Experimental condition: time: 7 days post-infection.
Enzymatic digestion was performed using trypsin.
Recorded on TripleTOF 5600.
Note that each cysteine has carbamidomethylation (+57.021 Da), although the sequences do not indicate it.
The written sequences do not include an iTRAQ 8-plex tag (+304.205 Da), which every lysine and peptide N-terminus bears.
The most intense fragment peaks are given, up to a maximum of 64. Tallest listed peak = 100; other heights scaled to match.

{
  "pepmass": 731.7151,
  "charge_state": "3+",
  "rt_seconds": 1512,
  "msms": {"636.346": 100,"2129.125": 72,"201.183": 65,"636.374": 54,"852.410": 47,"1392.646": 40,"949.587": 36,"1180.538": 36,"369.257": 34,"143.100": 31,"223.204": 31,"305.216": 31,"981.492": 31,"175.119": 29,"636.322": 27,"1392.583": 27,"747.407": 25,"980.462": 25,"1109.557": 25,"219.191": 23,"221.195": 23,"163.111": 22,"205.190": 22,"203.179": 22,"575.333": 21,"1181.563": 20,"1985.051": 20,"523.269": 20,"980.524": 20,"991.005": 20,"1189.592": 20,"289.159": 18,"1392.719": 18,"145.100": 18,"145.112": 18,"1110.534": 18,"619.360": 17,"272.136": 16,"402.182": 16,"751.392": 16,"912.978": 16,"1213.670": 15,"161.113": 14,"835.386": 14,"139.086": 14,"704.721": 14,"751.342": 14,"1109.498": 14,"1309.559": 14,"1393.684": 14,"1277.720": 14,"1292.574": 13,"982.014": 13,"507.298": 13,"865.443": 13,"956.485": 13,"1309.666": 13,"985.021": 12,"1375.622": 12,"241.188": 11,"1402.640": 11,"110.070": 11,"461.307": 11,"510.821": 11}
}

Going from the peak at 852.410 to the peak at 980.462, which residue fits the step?
Gap 128.052: glutamine (Q), residue mass 128.059.

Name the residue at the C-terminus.
Arginine [R].

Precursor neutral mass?
The value is 2192.123 Da, the product of (m/z − 1.00728) and 3.

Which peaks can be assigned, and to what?
175.119  y1
272.136  y2-NH3
289.159  y2
369.257  b1 2+
507.298  b3 2+
523.269  y4
636.346  y5
835.386  y7-NH3
852.410  y7
949.587  b3-CH4SO
980.462  y8
1109.498  y9
1180.538  y10
1213.670  b5
1277.720  b6-CH4SO
1292.574  y11-NH3

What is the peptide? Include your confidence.
  KM(+15.99)EAEQTDLSFNR (99%)

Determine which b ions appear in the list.
b1, b3 and b5.

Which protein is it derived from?
Beta-2-microglobulin (B2M, Q5MGS7), residues 65 to 77.

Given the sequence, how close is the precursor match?
Calculation gives m/z 731.7192, hence an error of -5.6 ppm.

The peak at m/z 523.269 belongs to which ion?
Assignment for m/z 523.269: y4, i.e. the last 4 residues (SFNR), charge 1+.